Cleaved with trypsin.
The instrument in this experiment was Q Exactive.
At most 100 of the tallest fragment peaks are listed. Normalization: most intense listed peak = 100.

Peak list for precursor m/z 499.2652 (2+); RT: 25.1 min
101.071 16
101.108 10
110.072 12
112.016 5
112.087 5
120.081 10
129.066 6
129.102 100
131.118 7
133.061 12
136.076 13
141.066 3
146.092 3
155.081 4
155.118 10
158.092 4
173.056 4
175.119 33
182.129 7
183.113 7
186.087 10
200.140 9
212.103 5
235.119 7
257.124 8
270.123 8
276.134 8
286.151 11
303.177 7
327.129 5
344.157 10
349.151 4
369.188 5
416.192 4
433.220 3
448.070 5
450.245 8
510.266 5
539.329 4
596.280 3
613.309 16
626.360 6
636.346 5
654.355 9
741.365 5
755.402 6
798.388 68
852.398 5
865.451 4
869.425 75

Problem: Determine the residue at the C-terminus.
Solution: R, that is, arginine.

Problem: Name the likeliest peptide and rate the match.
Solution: KAGQYFQR (99%)

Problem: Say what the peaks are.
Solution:
- y7+, 869.425
- y6+, 798.388
- y1+, 175.119
- y4+, 613.309
- imm. Q, 101.071
- imm. Y, 136.076
- y2-NH3+, 286.151
- internal GQ, 186.087
- imm. F, 120.081
- a1+, 101.108
- b2+, 200.140
- y3+, 450.245
- internal AGQ, 257.124
- internal FQ, 276.134
- b2-NH3+, 183.113
- y2+, 303.177
- b2-H2O+, 182.129
- internal AG, 129.066
- imm. R-NH3, 112.087
- y7-NH3+, 852.398
- y5+, 741.365
- y1-NH3+, 158.092
- internal GQY, 349.151
- y4-NH3+, 596.280
- y3-NH3+, 433.220

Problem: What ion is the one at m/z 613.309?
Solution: m/z 613.309 corresponds to y4+, i.e. the last 4 residues (YFQR), charge 1+.

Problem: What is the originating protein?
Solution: ATP synthase gamma chain (atpG, Q31RF0), residues 123 to 130 (other genes whose proteins hold it: 1).

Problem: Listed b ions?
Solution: b2.